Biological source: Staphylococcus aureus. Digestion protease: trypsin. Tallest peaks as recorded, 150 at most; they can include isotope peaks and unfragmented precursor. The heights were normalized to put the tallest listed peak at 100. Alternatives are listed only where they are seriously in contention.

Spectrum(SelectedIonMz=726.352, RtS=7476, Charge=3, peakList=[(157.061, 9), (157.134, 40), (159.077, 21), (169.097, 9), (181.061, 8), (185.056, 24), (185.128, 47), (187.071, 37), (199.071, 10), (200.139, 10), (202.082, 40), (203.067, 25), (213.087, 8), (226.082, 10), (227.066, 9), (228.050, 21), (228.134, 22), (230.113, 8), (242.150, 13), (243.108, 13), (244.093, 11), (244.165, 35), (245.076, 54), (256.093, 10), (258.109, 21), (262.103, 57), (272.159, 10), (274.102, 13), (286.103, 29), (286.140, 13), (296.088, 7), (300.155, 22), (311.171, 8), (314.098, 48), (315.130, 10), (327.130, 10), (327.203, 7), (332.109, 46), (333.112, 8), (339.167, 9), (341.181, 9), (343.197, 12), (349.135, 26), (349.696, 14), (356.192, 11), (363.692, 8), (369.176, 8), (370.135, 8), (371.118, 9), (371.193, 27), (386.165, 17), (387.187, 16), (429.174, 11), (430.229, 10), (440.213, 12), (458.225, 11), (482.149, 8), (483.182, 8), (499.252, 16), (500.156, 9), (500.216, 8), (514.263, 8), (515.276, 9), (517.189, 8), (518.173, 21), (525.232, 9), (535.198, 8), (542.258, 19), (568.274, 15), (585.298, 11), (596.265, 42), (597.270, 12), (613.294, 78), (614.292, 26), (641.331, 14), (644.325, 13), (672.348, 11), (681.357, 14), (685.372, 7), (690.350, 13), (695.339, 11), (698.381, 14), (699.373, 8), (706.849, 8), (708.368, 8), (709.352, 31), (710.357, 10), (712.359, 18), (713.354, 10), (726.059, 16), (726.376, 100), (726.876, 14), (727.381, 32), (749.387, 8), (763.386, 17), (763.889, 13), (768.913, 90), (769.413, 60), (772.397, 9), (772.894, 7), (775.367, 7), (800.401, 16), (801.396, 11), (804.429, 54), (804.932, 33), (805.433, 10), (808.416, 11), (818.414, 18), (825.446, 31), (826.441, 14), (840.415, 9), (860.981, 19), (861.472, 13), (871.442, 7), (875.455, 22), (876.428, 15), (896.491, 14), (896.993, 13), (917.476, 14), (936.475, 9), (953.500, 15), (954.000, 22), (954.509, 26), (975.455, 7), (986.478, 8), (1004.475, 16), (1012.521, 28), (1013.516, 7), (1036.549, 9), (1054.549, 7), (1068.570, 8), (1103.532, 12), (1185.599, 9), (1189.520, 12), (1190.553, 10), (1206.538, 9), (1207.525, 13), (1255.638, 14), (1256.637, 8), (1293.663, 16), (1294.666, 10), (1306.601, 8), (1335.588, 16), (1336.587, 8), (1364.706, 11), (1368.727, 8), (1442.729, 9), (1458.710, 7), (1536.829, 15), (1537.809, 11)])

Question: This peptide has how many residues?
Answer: Length: 20 residues.

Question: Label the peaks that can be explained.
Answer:
  157.134 a2+
  185.128 b2+
  242.150 b3+
  244.093 y2-H2O+
  245.076 y2-NH3+
  256.093 int GES-H2O
  258.109 int AGE
  262.103 y2+
  274.102 int GES
  286.140 int VGE
  315.130 int GEQ
  327.203 int NIV
  332.109 y3-NH3+
  333.112 y3-NH3+ isotope
  343.197 a4+
  349.135 y3+
  356.192 int QNI
  371.193 b4+
  386.165 int AGEQ
  429.174 int GEQN
  499.252 b5+
  517.189 y5-H2O+
  518.173 y5-NH3+
  535.198 y5+
  585.298 a6+
  596.265 b6-NH3+
  597.270 b6-NH3+ isotope
  613.294 b6+
  614.292 b6+ isotope
  708.368 b7-H2O+
  709.352 b7-NH3+
  710.357 b7-NH3+ isotope
  713.354 b13-NH3++
  763.386 b14-H2O++
  763.889 b14-H2O++ isotope
  772.397 b14++
  772.894 b14++ isotope
  808.416 b8-NH3+
  825.446 b8+
  936.475 b9-NH3+
  953.500 b9+
  1036.549 b10-H2O+
  1054.549 b10+
  1185.599 b11+
  1206.538 y11-H2O+
  1207.525 y11-NH3+
  1442.729 b13+

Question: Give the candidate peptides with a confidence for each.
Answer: IAGEQNIVQTMKETVGESNE (very high, 98%)
Probable second peptide in the scan: TGIDALAPALGSVHGPYKGEPK (3+, m/z 726.72): b2+ 159.077, y2+ 244.165, b3+ 272.159, b4+ 387.187, y4+ 430.229, b5+ 458.225, y9+ 1012.521, y12+ 1255.638, y13+ 1368.727